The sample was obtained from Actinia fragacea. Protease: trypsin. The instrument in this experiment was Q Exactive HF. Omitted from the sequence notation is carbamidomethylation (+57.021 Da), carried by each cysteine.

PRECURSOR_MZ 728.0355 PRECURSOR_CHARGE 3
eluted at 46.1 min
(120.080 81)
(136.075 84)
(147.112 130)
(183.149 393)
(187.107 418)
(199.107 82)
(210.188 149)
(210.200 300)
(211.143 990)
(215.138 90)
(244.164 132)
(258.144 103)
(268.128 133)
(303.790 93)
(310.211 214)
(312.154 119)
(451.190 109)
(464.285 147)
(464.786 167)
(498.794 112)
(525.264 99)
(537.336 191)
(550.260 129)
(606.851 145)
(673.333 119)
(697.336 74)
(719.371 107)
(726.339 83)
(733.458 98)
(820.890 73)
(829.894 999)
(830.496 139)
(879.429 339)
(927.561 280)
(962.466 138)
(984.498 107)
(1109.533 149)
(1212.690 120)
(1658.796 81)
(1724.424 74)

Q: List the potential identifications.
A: DVPLVPTDHVFHVNSSYQK
Confidence: firm

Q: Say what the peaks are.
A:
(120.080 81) imm. F
(136.075 84) imm. Y
(147.112 130) y1
(183.149 393) int(PL-CO)
(187.107 418) a2
(199.107 82) int(PT)
(210.188 149) unknown
(210.200 300) unknown
(211.143 990) int(PL)
(215.138 90) unknown
(244.164 132) unknown
(258.144 103) y2-NH3
(268.128 133) unknown
(303.790 93) unknown
(310.211 214) int(VPL)
(312.154 119) b3
(451.190 109) int(PTDH)
(464.285 147) unknown
(464.786 167) unknown
(498.794 112) unknown
(525.264 99) y4
(537.336 191) unknown
(550.260 129) int(PTDHV)
(606.851 145) unknown
(673.333 119) y11++
(697.336 74) unknown
(719.371 107) unknown
(726.339 83) y6
(733.458 98) unknown
(820.890 73) y14-H2O++
(829.894 999) y14++
(830.496 139) unknown
(879.429 339) y15++
(927.561 280) unknown
(962.466 138) y8
(984.498 107) y17++
(1109.533 149) y9
(1212.690 120) unknown
(1658.796 81) y14
(1724.424 74) unknown